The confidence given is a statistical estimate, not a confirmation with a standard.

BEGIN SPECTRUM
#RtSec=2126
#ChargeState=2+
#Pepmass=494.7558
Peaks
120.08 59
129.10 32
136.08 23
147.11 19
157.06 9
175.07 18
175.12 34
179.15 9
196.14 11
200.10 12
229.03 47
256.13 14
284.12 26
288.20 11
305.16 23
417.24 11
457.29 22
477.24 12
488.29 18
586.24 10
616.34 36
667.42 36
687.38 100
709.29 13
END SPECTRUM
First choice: DSVAQAELR, very strong
Precursor mass error: -1.5 ppm
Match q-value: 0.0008
Protein: Leucine-rich repeat-containing protein 14 (LRRC14, Q15048)
Order not shown by the fragments: D1-V3
Annotation: 175.07 = a2 | 175.12 = y1 | 200.10 = internal AQ | 284.12 = b3-18 | 288.20 = y2 | 417.24 = y3 | 488.29 = y4 | 616.34 = y5 | 687.38 = y6

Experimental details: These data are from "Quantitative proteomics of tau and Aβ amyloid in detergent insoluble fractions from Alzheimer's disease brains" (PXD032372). Sample organism: Homo sapiens. Experimental condition: material: frontal cortex; clinical group: Alzheimer's disease. Digest: trypsin. Setup: Orbitrap Eclipse, HCD.